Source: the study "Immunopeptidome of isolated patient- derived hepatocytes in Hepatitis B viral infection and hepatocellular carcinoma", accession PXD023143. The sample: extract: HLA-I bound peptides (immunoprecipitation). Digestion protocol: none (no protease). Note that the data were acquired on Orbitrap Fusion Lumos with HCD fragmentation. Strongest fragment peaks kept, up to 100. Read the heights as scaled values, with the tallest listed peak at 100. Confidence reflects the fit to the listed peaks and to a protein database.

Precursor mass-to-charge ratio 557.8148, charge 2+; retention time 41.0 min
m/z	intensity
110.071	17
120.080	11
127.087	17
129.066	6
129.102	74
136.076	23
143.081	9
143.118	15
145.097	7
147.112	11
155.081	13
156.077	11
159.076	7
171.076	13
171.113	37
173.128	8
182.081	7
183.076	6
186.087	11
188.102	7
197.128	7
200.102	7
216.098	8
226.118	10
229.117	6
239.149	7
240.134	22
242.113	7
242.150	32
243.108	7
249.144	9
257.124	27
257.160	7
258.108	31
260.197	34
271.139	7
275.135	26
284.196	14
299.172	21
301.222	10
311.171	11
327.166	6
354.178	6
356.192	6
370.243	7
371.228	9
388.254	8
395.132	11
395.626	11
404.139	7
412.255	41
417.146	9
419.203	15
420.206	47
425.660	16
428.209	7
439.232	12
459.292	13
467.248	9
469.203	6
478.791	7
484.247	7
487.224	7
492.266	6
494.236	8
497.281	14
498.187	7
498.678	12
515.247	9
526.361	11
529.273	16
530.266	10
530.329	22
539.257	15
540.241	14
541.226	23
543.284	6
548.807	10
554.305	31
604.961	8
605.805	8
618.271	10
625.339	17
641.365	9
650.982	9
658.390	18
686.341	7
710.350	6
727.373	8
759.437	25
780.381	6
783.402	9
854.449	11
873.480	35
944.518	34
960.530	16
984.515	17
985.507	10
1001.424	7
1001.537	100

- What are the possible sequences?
  IGANTQAAQKL (very strong)

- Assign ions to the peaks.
  1001.537,y10
171.113,b2
873.480,y8
260.197,y2
944.518,y9
242.150,b3
759.437,y7
530.329,y5
658.390,y6
984.515,y10-NH3
143.118,a2
459.292,y4
439.232,b5-H2O
548.807,parent-H2O^2
371.228,y3-NH3
641.365,y6-NH3
388.254,y3
727.373,b8
370.243,y3-H2O
271.139,int. QAA
243.108,int. GAN
710.350,b8-NH3
356.192,b4
492.266,b10^2

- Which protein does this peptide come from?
  Liver carboxylesterase 1 (CES1, P23141), residues 529 to 539.